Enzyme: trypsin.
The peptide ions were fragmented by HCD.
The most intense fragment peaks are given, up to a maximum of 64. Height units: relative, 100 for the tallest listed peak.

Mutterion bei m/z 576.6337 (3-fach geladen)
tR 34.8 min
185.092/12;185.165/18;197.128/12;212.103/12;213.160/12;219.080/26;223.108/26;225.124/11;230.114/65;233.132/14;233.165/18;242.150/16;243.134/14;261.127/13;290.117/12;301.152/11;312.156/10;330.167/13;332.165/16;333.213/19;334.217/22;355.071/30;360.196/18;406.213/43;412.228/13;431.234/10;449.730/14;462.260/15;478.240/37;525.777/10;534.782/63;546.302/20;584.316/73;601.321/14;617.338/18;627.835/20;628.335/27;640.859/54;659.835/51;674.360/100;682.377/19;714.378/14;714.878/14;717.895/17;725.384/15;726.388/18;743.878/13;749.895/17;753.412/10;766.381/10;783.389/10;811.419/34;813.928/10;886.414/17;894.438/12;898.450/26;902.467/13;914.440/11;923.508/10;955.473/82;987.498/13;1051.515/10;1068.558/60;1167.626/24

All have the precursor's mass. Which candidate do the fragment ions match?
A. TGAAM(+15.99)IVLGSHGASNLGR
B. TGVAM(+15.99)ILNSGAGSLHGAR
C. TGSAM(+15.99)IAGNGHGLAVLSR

The peptide is TGAAM(+15.99)IVLGSHGASNLGR (A). Matched b and y ions per candidate: 19 for A, 1 for B and 1 for C.

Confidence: 99%
Fragment matches: int. IV-CO at 185.165, b(3)-H2O at 212.103, int. IV at 213.160, int. AM(+15.99) at 219.080, b(3) at 230.114, int. M(+15.99)I-CO at 233.132, int. M(+15.99)I at 261.127, int. AAM(+15.99) at 290.117, b(4) at 301.152, int. AM(+15.99)I at 332.165, int. M(+15.99)IV at 360.196, y(8)^2 at 406.213, int. AM(+15.99)IV at 431.234, y(9)^2 at 449.730, y(10)^2 at 478.240, y(11)-H2O^2 at 525.777, y(11)^2 at 534.782, y(5) at 546.302, y(12)^2 at 584.316, y(6) at 617.338, y(13)^2 at 640.859, y(7) at 674.360, y(14)-CH4SO^2 at 682.377, y(14)^2 at 714.378, y(14)^2 M+1 at 714.878, y(15)-CH4SO^2 at 717.895, y(15)^2 at 749.895, y(8) at 811.419, y(17)^2 at 813.928, y(9) at 898.450, y(10) at 955.473, y(11) at 1068.558, y(12) at 1167.626